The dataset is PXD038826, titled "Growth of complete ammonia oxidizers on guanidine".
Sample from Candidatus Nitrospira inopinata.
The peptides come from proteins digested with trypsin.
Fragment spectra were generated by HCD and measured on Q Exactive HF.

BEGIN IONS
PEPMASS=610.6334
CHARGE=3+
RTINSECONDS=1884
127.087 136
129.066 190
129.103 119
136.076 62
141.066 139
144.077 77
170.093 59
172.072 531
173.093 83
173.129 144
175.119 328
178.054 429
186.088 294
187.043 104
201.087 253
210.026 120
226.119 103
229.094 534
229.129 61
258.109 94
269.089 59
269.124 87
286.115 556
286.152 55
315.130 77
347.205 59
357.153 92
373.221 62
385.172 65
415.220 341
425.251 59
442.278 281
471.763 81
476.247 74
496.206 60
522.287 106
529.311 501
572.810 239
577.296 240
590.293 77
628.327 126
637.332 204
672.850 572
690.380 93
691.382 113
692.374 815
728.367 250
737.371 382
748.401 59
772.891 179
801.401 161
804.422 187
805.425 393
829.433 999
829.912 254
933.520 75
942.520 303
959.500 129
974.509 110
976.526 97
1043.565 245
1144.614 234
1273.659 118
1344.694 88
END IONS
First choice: (+43.01)-GAGGAEAETTLHYSPAVR [0.85]
Modified residues: carbamylation on the N-terminus
Chemical formula: C77H120N24O28
Monoisotopic mass: 1828.8704 Da
Precursor error: +4.4 ppm
Explained intensity: 73%
Bonds covered: 14 of 17
From protein: Dihydrolipoamide acetyltransferase component of pyruvate dehydrogenase complex (NITINOP_0947, A0A0S4KWC8)
Protein positions: 108-125
Species: Candidatus Nitrospira
Observed mass: 1828.878 Da
Peaks accounted for: 129.07 is internal AG, 136.08 is Imm-Y, 144.08 is a2, 172.07 is b2, 173.09 is internal AE-28, 175.12 is y1, 186.09 is internal AGG, 201.09 is internal AE, 229.09 is b3, 258.11 is internal GAE, 286.12 is b4, 315.13 is internal GGAE, 357.15 is b5, 415.22 is y7^2+, 425.25 is y4-17, 442.28 is y4, 471.76 is y8^2+, 522.29 is y9^2+, 529.31 is y5, 572.81 is y10^2+, 628.33 is y11-18^2+, 637.33 is y11^2+, 672.85 is y12^2+, 692.37 is y6, 728.37 is y13-18^2+, 737.37 is y13^2+, 772.89 is y14^2+, 801.40 is y15^2+, 829.43 is y7, 829.91 is y16^2+, 942.52 is y8, 1043.57 is y9, 1144.61 is y10, 1273.66 is y11, 1344.69 is y12